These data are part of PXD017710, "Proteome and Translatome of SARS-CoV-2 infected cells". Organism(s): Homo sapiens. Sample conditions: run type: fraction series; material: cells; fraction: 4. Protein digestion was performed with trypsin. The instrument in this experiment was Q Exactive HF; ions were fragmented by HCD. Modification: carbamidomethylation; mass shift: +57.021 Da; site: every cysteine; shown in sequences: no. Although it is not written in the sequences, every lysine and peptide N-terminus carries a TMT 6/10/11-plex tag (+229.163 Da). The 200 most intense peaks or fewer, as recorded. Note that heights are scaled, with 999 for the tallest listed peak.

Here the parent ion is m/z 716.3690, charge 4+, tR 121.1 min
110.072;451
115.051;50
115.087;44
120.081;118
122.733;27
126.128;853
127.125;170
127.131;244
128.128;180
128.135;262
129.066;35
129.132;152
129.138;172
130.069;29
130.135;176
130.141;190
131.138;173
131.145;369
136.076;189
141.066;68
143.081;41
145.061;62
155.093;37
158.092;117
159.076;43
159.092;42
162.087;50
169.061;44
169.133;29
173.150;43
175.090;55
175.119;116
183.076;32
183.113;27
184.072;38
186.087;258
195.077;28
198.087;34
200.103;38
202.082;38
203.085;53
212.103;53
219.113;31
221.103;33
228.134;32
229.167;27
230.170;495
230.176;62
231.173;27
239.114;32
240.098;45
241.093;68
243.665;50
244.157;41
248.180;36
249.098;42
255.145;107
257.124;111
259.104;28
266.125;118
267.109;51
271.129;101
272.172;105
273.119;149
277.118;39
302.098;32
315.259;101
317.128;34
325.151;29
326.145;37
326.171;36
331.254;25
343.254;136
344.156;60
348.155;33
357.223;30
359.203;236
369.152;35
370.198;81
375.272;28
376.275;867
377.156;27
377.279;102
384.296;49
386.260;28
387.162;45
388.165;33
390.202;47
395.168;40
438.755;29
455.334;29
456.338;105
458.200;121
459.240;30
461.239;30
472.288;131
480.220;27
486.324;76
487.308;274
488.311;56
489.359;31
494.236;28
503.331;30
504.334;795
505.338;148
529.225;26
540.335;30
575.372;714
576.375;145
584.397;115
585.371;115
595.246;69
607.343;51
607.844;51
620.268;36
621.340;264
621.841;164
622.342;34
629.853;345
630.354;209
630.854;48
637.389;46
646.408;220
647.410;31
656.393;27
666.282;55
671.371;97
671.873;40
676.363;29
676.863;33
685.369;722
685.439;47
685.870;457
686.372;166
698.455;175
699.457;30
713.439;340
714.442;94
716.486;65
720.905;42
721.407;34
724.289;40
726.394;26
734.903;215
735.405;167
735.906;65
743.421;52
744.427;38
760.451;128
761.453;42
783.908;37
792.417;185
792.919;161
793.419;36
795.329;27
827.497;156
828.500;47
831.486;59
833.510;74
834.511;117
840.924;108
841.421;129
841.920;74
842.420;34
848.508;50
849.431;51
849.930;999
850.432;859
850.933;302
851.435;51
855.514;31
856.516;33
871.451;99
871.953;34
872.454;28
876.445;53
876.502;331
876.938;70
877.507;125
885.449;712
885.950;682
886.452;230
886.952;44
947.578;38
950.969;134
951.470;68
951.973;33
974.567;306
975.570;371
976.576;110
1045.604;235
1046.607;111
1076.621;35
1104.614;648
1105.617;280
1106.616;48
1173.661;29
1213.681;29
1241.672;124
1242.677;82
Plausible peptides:
* ILQEYVEHQVDDAMMANAAQK, 99%
Elemental formula: C118[13C]8H202N30[15N]2O39S2; Theoretical neutral mass: 2861.4457 Da; Mass error: +0.4 ppm; Matched intensity: 76%; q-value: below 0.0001
Peak identities:
110.072: Imm-H
115.087: internal AA-CO
126.128: tag reporter
127.125: tag reporter
127.131: tag reporter
128.128: tag reporter
128.135: tag reporter
129.132: tag reporter
129.138: tag reporter
130.135: tag reporter
130.141: tag reporter
131.138: tag reporter
131.145: tag reporter
136.076: Imm-Y
143.081: internal AA
158.092: internal AN-CO
175.090: internal AM-CO
186.087: internal AN
200.103: internal AQ
203.085: internal AM
228.134: internal QV
230.170: cleaved tag
231.173: cleaved tag isotope
239.114: internal EH-CO
244.157: y2-NH3^2
249.098: internal EH-H2O
257.124: internal ANA
266.125: internal HQ
267.109: internal EH
302.098: internal DDA
315.259: a1
317.128: internal MAN
343.254: b1
376.275: y1
377.156: internal EHQ-H2O
377.279: y1 isotope
388.165: internal MANA
395.168: internal EHQ
456.338: b2
480.220: internal HQVD
486.324: y2-H2O
487.308: y2-NH3
488.311: y2-NH3 isotope
494.236: internal VEHQ
504.334: y2
505.338: y2 isotope
575.372: y3
576.375: y3 isotope
584.397: b3
621.340: b8^2
621.841: b8^2 isotope
622.342: b8^2 2nd isotope
646.408: y4
647.410: y4 isotope
676.363: b9-H2O^2
676.863: b9-H2O^2 isotope
685.369: b9^2
685.870: b9^2 isotope
686.372: b9^2 2nd isotope
713.439: b4
714.442: b4 isotope
726.394: b10-NH3^2
734.903: b10^2
735.405: b10^2 isotope
735.906: b10^2 2nd isotope
743.421: y5-NH3
744.427: y5-NH3 isotope
760.451: y5
761.453: y5 isotope
783.908: b11-NH3^2
792.417: b11^2
792.919: b11^2 isotope
793.419: b11^2 2nd isotope
831.486: y6
840.924: b12-H2O^2
841.421: b12-NH3^2
841.920: b12-NH3^2 isotope
842.420: b12-NH3^2 2nd isotope
848.508: a5
849.930: b12^2
850.432: b12^2 isotope
850.933: b12^2 2nd isotope
851.435: b12^2 3rd isotope
876.445: b13-H2O^2
876.502: b5
876.938: b13-NH3^2
877.507: b5 isotope
885.449: b13^2
885.950: b13^2 isotope
886.452: b13^2 2nd isotope
886.952: b13^2 3rd isotope
947.578: a6
950.969: b14^2
951.470: b14^2 isotope
951.973: b14^2 2nd isotope
975.570: b6
976.576: b6 isotope
1076.621: a7
1104.614: b7
1105.617: b7 isotope
1106.616: b7 2nd isotope
1213.681: a8
1241.672: b8
1242.677: b8 isotope